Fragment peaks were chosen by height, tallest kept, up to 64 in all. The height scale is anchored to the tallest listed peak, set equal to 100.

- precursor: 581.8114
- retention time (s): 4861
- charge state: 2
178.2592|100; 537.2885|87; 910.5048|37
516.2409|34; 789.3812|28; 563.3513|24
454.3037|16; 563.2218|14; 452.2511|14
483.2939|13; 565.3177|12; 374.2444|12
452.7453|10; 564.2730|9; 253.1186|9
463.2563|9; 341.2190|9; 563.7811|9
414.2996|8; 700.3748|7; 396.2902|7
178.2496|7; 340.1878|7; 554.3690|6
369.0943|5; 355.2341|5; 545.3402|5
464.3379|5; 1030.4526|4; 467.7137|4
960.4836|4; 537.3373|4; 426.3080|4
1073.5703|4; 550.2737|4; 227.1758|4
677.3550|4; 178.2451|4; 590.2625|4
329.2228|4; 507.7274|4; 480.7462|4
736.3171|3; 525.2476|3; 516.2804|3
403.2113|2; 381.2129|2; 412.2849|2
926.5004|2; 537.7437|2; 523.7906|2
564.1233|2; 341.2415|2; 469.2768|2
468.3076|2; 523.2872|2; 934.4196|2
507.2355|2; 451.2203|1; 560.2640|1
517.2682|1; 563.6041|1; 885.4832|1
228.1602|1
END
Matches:
  ILFPNDPLYA | 99%
Modified residues: none | Molecular formula: C57H83N11O15 | Precursor mass error: +1.1 ppm | Backbone bonds with an ion: 5 of 9 | Protein: ER degradation-enhancing alpha-mannosidase-like protein 3 (EDEM3, Q9BZQ6) | Taxon: Homo sapiens | Measured neutral mass: 1161.608 Da | Order not shown by the fragments: P4-D6, P7-L8
Labelled peaks: 910.5048: b8, 789.3812: y7, 374.2444: b3, 253.1186: y2, 463.2563: y4, 700.3748: b6, 1073.5703: b9, 227.1758: b2

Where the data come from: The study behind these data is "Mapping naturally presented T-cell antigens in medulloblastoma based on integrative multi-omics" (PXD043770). Species: Homo sapiens. Experimental condition: material: brain tumor tissue; clinical group: medulloblastoma; extract: HLA class I immunoprecipitation (W6/32). Take into account that no protease digestion was applied to these peptides. Fragmentation by CID; spectra measured on Orbitrap Fusion Lumos.